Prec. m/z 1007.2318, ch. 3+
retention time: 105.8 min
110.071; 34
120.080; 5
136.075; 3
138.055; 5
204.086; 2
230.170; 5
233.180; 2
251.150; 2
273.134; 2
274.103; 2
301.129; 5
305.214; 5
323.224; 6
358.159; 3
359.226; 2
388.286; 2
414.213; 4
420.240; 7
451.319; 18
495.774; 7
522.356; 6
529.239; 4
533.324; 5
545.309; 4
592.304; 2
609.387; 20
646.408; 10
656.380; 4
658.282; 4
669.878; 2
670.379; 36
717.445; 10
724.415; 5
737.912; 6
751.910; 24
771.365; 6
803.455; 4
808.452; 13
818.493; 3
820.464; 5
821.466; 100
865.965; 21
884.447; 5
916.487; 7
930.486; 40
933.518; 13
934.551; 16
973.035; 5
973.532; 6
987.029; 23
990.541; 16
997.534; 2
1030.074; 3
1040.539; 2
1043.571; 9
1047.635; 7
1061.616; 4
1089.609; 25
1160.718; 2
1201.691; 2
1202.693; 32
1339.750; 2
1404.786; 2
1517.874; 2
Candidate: (+304.21)-DILATN(+0.98)GVIHYIDELLIPDSAK(+304.21)
Estimated probability: 99%
Modified residues: a TMTpro tag on the N-terminus, deamidation on N6 and a TMTpro tag on K22
Chemical formula: C125[13C]14H225N27[15N]4O42
Monoisotopic mass: 3018.6774 Da
Mass error: -1.3 ppm
Share of listed intensity explained: 85%
Bonds covered: 21 of 21
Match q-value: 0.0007
Organism: Homo sapiens
Observed mass: 3018.674 Da
Peak annotations: {"immonium H": 110.071, "immonium Y": 136.075, "internal IH": 251.150, "internal HY-CO": 273.134, "internal TN(+0.98)G": 274.103, "internal HY": 301.129, "tag ion": 305.214, "internal IDE": 358.159, "internal IHY": 414.213, "b1": 420.240, "y1": 451.319, "y2": 522.356, "internal HYID": 529.239, "b2": 533.324, "y3": 609.387, "b3": 646.408, "b10^2+": 670.379, "b4": 717.445, "y4": 724.415, "b11^2+": 751.910, "y5-H2O": 803.455, "b12^2+": 808.452, "b5": 818.493, "y5": 821.466, "b13^2+": 865.965, "b6-NH3": 916.487, "b14^2+": 930.486, "b6": 933.518, "y6": 934.551, "b15^2+": 987.029, "b7": 990.541, "b16^2+": 1043.571, "y7": 1047.635, "a8": 1061.616, "b8": 1089.609, "y8": 1160.718, "b9": 1202.693, "b10": 1339.750, "y10": 1404.786, "y11": 1517.874}

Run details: The material is from Homo sapiens. The digestion used trypsin. Mass spectrometer: Orbitrap Exploris 480. Fragmentation method: HCD.